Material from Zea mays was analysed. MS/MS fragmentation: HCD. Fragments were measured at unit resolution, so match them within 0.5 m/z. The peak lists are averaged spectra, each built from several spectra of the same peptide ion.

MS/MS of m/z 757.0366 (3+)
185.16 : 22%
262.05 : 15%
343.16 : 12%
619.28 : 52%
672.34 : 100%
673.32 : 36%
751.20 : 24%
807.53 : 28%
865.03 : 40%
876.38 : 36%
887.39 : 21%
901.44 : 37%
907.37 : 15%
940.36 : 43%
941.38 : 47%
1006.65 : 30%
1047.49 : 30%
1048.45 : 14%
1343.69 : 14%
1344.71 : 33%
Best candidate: SGILVADMSSNFC(+57.02)SKPVDVSR
Match probability: 0.90
Alternative assignments: -
Mods: carbamidomethylation on C13 | Backbone bonds with an ion: 7 of 20 | Order not fixed by the main ion series: S1-I3, L4-A6, M8-F12, S14-K15, P16-V19, S20-R21
Assigned peaks:
m/z 262.05: y2
m/z 343.16: y3-H2O or a4
m/z 672.34: y6
m/z 673.32: y6 isotope
m/z 751.20: precursor-H2O^3+
m/z 807.53: y14^2+
m/z 865.03: y15^2+
m/z 887.39: y8
m/z 1006.65: y18^2+
m/z 1047.49: y9
m/z 1048.45: y9 isotope